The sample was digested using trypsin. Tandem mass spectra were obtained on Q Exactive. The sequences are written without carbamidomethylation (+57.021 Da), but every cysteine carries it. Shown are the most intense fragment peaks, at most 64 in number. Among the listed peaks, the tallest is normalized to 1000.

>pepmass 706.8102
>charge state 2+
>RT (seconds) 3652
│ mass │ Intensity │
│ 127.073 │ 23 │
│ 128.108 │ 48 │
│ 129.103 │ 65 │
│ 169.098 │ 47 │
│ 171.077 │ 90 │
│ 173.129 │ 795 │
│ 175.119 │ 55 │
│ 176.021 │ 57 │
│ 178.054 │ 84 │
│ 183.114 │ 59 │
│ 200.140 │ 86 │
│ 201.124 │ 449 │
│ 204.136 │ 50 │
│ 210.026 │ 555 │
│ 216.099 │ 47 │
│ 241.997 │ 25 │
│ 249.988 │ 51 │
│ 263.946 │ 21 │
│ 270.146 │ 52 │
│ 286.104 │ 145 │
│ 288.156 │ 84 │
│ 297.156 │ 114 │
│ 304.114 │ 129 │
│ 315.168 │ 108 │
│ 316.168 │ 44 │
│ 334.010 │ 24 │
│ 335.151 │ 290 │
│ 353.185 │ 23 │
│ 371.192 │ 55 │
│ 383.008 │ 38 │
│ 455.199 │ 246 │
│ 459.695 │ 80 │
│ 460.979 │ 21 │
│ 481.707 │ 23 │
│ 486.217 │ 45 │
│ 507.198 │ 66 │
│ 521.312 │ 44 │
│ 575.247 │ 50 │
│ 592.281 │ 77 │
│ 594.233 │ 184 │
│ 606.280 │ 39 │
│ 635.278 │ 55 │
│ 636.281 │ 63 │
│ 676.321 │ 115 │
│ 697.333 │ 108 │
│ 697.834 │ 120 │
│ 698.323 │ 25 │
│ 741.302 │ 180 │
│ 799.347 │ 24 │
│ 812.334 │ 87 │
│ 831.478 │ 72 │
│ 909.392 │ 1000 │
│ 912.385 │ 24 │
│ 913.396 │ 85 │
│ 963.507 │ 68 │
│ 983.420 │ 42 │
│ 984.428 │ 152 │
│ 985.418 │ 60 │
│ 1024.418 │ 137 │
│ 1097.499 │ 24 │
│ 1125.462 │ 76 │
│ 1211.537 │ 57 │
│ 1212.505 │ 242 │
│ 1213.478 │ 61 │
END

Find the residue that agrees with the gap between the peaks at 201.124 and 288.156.
The spacing comes out at 87.032. That corresponds to serine (S), residue mass 87.032.

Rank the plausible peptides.
SISTDPAFSGDCR
ID confidence: confident
Alternative assignments: none found

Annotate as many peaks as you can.
y1: 175.12
y2: 335.15
y4: 507.20
y5: 594.23
y6: 741.30
y7: 812.33
y8: 909.39
y8++: 455.20
y9: 1024.42
y10: 1125.46
y11: 1212.51
b2: 201.12
b3: 288.16
b2-H2O: 183.11
b3-H2O: 270.15
b4-H2O: 371.19
b5-H2O: 486.22
a2: 173.13
PA internal: 169.10
STD-H2O internal: 286.10
STD internal: 304.11
PAF internal: 316.17
PAFSGD internal: 575.25

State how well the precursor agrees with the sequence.
Referenced to the computed m/z of 706.8092, the error is +1.5 ppm.

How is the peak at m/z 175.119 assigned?
Assignment for m/z 175.119: y1, i.e. the last residue (R), charge 1+.